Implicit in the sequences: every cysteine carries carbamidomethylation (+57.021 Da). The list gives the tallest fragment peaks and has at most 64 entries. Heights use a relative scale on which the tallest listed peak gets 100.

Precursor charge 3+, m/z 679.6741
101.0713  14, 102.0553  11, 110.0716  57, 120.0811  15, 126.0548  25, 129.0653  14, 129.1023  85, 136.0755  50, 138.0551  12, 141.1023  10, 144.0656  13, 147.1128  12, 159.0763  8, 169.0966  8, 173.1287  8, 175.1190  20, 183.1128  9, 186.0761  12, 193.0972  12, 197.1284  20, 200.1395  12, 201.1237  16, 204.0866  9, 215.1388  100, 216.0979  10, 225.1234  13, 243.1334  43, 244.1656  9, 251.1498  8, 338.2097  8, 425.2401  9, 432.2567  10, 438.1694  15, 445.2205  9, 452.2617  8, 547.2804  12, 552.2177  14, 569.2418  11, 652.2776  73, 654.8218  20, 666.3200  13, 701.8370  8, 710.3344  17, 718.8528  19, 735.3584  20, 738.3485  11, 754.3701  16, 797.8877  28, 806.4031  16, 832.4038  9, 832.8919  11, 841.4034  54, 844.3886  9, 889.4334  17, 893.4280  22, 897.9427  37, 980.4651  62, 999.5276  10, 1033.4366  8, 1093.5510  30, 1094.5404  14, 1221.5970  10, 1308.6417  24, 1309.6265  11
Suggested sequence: EILSSAQSQLSSASTDKER (0.99)
Chemical formula: C82H141N25O35; Error: -0.8 ppm; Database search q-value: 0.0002
Assigned peaks:
101.0713: imm(Q)
102.0553: a1+
159.0763: internal SA
173.1287: internal LS-CO
175.1190: y1+
183.1128: internal LS-H2O
201.1237: internal LS
215.1388: a2+
216.0979: internal QS
225.1234: b2-H2O+
243.1334: b2+
338.2097: b3-H2O+
425.2401: b4-H2O+
432.2567: y3+
547.2804: y4+
654.8218: y12++
710.3344: y13-NH3++
718.8528: y13++
735.3584: y6+
754.3701: y14++
797.8877: y15++
806.4031: y7+
832.4038: y16-H2O++
832.8919: y16-NH3++
841.4034: y16++
889.4334: y17-NH3++
893.4280: y8+
897.9427: y17++
980.4651: y9+
1093.5510: y10+
1221.5970: y11+
1308.6417: y12+

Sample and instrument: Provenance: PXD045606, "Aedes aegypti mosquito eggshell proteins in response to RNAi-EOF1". Sample: Aedes aegypti aegypti. Sample conditions: material: eggshell from mature ovarian follicles; extract: 6 M guanidine hydrochloride extraction, gel band; time: 4 days after blood meal. Peptides were generated by digestion with trypsin. Data were collected on Q Exactive Plus.